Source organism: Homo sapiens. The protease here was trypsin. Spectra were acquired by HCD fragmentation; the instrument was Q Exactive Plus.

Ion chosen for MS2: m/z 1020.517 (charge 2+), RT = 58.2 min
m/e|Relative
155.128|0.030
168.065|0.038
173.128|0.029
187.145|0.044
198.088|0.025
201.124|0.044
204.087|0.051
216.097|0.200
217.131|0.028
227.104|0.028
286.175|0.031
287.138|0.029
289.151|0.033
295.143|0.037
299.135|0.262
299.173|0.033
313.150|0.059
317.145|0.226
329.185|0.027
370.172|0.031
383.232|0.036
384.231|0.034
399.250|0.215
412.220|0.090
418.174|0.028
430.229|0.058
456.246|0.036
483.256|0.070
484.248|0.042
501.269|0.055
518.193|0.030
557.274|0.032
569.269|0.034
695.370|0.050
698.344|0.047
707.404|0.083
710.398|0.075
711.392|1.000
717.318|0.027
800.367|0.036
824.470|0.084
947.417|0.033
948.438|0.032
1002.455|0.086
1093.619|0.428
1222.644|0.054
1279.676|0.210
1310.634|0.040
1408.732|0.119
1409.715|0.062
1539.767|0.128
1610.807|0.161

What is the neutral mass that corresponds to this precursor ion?
The value is 2039.019 Da, the product of (m/z − 1.00728) and 2.

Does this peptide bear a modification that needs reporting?
Yes, the peptide is modified: a heavy SILAC label on K19.

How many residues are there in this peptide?
Its length is 19 residues.

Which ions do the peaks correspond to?
155.128 [y1 +K(+8.01)], 399.250 [y3 +PF], 711.392 [y6 +PSQ], 824.470 [y7 +I], 1093.619 [y10 +PTA], 1222.644 [y11 +E], 1279.676 [y12 +G], 1408.732 [y13 +E], 1539.767 [y14 +M], 1610.807 [y15 +A], 216.097 [b2 +TN], 317.145 [b3 +T], 430.229 [b4 +I], 501.269 [b5 +A], 947.417 [b9], 198.088 [b2-H2O], 299.135 [b3-H2O], 412.220 [b4-H2O], 483.256 [b5-H2O], 484.248 [b5-NH3], 800.367 [b8-H2O], 289.151 [a3], 227.104 [int. EP], 286.175 [int. TIA], 295.143 [int. PSQ-H2O], 313.150 [int. PSQ], 329.185 [int. NTI], 383.232 [int. PTAI], 557.274 [int. PSQPF]

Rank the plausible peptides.
TNTIAMEGEPTAIPSQPFK(+8.01)
Est. probability: 99%

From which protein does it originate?
Chromodomain-helicase-DNA-binding protein 6 (CHD6, Q8TD26), residues 1972 to 1990.

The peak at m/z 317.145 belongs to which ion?
You are looking at b3 at m/z 317.145, which corresponds to the first 3 residues (TNT), charge 1+.

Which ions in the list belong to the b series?
b2, b3, b4, b5 and b9.